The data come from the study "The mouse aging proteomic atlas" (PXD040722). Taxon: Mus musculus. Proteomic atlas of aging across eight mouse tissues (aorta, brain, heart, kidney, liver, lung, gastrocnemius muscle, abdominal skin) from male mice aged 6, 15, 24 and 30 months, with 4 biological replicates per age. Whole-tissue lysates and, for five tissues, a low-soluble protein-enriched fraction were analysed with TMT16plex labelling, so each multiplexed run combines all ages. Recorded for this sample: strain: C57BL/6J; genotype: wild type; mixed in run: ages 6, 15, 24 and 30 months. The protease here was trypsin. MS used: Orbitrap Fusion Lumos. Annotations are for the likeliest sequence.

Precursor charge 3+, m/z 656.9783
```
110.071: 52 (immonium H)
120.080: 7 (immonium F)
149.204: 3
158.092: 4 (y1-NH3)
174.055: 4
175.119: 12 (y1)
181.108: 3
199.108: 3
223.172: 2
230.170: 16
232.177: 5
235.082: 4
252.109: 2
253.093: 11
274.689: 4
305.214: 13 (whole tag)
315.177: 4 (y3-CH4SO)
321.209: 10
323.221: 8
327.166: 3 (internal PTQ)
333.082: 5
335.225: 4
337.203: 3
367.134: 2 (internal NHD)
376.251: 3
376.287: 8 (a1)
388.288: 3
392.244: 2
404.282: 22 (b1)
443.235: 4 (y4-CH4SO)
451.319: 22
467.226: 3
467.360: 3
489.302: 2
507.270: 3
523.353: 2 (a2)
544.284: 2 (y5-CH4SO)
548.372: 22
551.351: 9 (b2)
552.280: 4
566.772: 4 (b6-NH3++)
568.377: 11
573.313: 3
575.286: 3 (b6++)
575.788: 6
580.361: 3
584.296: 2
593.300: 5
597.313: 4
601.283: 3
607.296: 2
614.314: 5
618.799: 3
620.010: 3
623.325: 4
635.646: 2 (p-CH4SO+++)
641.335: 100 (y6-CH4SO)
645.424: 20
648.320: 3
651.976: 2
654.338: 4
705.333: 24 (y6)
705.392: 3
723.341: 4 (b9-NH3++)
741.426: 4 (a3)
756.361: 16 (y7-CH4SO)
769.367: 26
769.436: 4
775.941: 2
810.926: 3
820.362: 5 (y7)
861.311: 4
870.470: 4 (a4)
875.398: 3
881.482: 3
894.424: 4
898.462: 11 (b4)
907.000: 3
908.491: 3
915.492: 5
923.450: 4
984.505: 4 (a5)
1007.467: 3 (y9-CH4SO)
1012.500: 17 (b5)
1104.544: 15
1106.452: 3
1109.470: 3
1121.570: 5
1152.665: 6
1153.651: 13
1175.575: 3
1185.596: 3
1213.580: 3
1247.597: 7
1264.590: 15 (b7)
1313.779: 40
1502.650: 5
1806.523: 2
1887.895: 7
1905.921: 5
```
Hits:
#1 [TMTpro]-VFW[Dioxidation]ENHDPTQGM[Oxidation]R (favoured)
#2 [TMTpro]-VFW[Dioxidation]ENHDP[Oxidation]TQGMR (outside chance)
Too few site-determining ions to place the modification firmly.
Protein match: Mitochondrial peptide methionine sulfoxide reductase (Msra, Q9D6Y7); Protein positions: 134-146; Protein's organism: Mus musculus